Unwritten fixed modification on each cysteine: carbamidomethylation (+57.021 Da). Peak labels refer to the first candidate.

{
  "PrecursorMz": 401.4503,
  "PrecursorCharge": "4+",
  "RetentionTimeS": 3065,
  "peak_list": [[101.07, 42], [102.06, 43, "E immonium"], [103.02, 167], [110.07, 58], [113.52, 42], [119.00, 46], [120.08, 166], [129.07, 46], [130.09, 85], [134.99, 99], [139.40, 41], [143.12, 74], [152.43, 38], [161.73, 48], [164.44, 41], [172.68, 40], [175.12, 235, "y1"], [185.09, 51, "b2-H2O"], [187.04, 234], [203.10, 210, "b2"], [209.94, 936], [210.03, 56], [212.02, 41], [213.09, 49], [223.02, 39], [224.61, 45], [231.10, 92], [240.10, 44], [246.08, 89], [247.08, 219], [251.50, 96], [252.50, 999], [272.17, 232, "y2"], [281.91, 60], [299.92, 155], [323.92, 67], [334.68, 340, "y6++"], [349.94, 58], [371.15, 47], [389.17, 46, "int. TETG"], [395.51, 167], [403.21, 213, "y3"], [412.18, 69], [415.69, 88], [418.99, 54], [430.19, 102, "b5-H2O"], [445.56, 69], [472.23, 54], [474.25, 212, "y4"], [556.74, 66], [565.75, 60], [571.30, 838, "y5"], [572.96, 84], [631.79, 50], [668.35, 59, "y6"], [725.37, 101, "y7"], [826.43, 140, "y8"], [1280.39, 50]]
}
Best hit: TTSSAVTETGPPAMPR (firm)
Modifications: none | Formula: C66H111N19O25S | Theoretical neutral mass: 1601.7719 Da | Protein: E3 ubiquitin-protein ligase Arkadia (RNF111, Q6ZNA4) | Position in protein: 461-476 | Organism: Homo sapiens | Precursor neutral mass: 1601.772 Da

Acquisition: The sample comes from Homo sapiens. Sample conditions: strain: U2OS; material: cells; method: Q Exactive HF. Proteolysis: trypsin. How were the ions fragmented? By HCD.